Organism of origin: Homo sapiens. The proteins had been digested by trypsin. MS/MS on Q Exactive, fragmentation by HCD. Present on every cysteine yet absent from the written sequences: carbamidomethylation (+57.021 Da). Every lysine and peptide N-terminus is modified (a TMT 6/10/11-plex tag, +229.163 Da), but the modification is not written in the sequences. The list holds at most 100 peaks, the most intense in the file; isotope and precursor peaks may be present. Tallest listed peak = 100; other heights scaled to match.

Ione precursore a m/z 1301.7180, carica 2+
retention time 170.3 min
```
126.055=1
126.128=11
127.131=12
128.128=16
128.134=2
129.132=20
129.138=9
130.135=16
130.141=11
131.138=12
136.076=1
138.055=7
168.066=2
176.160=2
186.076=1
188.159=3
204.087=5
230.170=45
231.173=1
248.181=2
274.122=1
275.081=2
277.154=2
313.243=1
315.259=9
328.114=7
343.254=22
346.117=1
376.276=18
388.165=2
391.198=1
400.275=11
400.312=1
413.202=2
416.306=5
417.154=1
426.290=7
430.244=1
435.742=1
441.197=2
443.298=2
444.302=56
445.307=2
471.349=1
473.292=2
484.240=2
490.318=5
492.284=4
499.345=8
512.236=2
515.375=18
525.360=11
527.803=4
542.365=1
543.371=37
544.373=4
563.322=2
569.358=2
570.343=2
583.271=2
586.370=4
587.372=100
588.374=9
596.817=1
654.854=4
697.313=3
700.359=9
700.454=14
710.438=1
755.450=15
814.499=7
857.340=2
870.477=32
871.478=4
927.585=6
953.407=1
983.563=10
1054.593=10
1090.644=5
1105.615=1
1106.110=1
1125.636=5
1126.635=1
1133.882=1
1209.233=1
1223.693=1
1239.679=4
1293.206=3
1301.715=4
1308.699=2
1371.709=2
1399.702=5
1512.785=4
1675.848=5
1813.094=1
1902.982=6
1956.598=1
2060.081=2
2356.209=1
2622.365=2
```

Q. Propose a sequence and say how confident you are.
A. LTVPDDIAANCIYLNIPNK (prob. 99%)

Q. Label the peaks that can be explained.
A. 126.128 tag reporter, 127.131 tag reporter, 128.128 tag reporter, 128.134 tag reporter, 129.132 tag reporter, 129.138 tag reporter, 130.135 tag reporter, 130.141 tag reporter, 131.138 tag reporter, 136.076 imm. Y, 230.170 cleaved tag, 231.173 cleaved tag isotope, 274.122 CI internal, 275.081 NC internal, 277.154 IY internal, 315.259 a1, 328.114 PDD internal, 343.254 b1, 346.117 ANC internal, 376.276 y1, 388.165 NCI internal, 391.198 YLN internal, 413.202 TVPD internal, 416.306 a2, 417.154 AANC internal, 426.290 b2-H2O, 441.197 PDDI internal, 444.302 b2, 445.307 b2 isotope, 473.292 y2-NH3, 490.318 y2, 512.236 PDDIA internal, 515.375 a3, 525.360 b3-H2O, 543.371 b3, 544.373 b3 isotope, 569.358 y3-H2O, 570.343 y3-NH3, 583.271 PDDIAA internal, 587.372 y3, 588.374 y3 isotope, 700.454 y4, 755.450 b5, 814.499 y5, 870.477 b6, 871.478 b6 isotope, 927.585 y6, 983.563 b7, 1054.593 b8, 1090.644 y7, 1125.636 b9, 1126.635 b9 isotope, 1239.679 b10, 1293.206 precursor-NH3 2+, 1301.715 precursor 2+, 1371.709 a11, 1399.702 b11, 1512.785 b12, 1675.848 b13, 1902.982 b15, 2060.081 y16

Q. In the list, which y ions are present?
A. y1, y2, y3, y4, y5, y6, y7 and y16.